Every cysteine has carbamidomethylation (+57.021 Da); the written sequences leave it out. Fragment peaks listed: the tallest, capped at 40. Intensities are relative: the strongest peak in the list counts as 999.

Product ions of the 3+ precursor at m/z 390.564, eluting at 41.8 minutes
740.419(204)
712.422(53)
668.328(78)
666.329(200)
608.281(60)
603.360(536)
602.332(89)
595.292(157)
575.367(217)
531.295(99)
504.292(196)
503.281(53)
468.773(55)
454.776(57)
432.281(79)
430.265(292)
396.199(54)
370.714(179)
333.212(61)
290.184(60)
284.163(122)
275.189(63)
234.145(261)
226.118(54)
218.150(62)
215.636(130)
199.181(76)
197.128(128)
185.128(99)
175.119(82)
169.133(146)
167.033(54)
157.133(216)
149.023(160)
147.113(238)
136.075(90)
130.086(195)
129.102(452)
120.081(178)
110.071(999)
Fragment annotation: 147.113 y1 +K, 234.145 y2 +S, 333.212 y3 +V, 430.265 y4 +P, 215.636 y4^2, 284.163 y5^2 +H, 504.292 b4, 603.360 b5 +V, 740.419 b6 +H, 370.714 b6^2, 468.773 b8^2 +PV, 129.102 y1-H2O, 130.086 y1-NH3, 503.281 b9-H2O^2, 575.367 a5, 712.422 a6, 169.133 int(PV-CO), 197.128 int(PV), 110.071 Imm-H, 120.081 Imm-F
Top candidate: RISFVHPVSK - 99%
Modifications: none | Elemental formula: C54H88N16O13 | Calculated monoisotopic mass: 1168.6717 Da | Backbone bonds with an ion: 6 of 9 | Measured neutral mass: 1168.670 Da

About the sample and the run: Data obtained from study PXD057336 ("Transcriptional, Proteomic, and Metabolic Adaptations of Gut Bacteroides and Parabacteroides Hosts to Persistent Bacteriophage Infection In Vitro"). Enzyme used for proteolysis: trypsin. Fragmentation: HCD; instrument: Orbitrap Exploris 480.